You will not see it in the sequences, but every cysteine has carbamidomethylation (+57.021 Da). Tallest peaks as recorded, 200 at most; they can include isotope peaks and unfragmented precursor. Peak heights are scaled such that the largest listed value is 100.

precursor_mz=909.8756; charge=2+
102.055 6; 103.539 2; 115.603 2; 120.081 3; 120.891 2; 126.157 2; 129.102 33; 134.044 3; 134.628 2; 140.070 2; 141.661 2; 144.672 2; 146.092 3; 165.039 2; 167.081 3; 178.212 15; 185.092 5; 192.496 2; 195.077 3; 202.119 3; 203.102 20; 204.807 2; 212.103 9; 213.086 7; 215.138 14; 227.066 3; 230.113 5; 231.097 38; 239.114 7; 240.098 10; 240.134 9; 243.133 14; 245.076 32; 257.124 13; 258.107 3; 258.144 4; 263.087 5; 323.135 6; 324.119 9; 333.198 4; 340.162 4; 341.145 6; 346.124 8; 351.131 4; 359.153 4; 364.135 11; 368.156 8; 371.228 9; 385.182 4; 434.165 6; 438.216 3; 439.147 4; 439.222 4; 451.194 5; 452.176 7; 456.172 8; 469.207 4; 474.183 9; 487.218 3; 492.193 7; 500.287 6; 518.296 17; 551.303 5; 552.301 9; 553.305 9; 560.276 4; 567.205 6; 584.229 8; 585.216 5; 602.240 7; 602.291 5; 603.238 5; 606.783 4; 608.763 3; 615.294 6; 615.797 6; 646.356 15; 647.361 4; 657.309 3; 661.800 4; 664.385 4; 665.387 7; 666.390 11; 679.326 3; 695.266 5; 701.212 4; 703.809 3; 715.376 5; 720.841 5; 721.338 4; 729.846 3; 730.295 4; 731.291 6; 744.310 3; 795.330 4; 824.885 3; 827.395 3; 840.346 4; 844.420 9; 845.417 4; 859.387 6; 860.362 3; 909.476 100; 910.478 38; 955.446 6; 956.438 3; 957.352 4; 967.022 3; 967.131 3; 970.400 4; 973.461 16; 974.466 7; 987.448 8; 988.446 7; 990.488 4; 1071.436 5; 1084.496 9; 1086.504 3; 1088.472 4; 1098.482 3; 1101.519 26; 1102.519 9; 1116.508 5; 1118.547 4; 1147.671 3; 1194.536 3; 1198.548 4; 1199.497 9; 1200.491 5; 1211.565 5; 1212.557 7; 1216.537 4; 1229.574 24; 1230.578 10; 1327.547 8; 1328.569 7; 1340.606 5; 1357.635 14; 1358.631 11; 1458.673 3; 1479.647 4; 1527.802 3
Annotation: y2-H2O at 245.076 | b9-H3PO4 at 1101.519 | b10-H3PO4 at 1229.574 | b4 at 518.296 | b8-H3PO4 at 973.461 | b5 at 646.356 | a2 at 215.138 | b2 at 243.133 | b11-H3PO4 at 1357.635 | b11-H3PO4 isotope at 1358.631 | y3 at 364.135 | b10-H3PO4 isotope at 1230.578 | b7-H3PO4 at 844.420 | y4-H2O at 474.183 | b9-H3PO4 isotope at 1102.519 | b3 at 371.228 | b9 at 1199.497 | b10 at 1327.547 | y3-H2O at 346.124 | y4 at 492.193 | y5-H2O at 602.240 | b8-H3PO4 isotope at 974.466 | b10 isotope at 1328.569 | b10-H3PO4++ at 615.294 | b4-H2O at 500.287 | imm. E at 102.055 | b10-H3PO4++ isotope at 615.797 | internal QTE-H2O at 341.145 | y2 at 263.087 | b6-H3PO4 at 715.376 | b8 at 1071.436 | b9 isotope at 1200.491 | y5-H2O isotope at 603.238 | b7-H3PO4 isotope at 845.417 | internal QQQ at 385.182 | y6-H2O at 730.295 | internal QTE at 359.153 | b5 isotope at 647.361 | b12-H3PO4++ at 729.846 | b11-H3PO4++ at 679.326 | b12-H3PO4 at 1458.673 | internal QQTE at 487.218 | y1 at 134.044 | imm. F at 120.081
Sequence: IEKFQS[Phospho]EEQQQTED
Match probability: 99%
Calculated monoisotopic mass: 1817.7357 Da
Explained intensity: 36%

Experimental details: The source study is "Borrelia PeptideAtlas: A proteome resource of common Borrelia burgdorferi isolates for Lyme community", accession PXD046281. Sample source (organism): Borreliella burgdorferi. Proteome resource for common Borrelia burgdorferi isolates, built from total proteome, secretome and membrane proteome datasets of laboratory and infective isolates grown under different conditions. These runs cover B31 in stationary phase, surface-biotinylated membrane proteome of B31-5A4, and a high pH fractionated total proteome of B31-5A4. Sample conditions: run type: fraction series; strain: B31-5A4; extract: total proteome, high pH reversed-phase fractionation; fraction: fraction 4.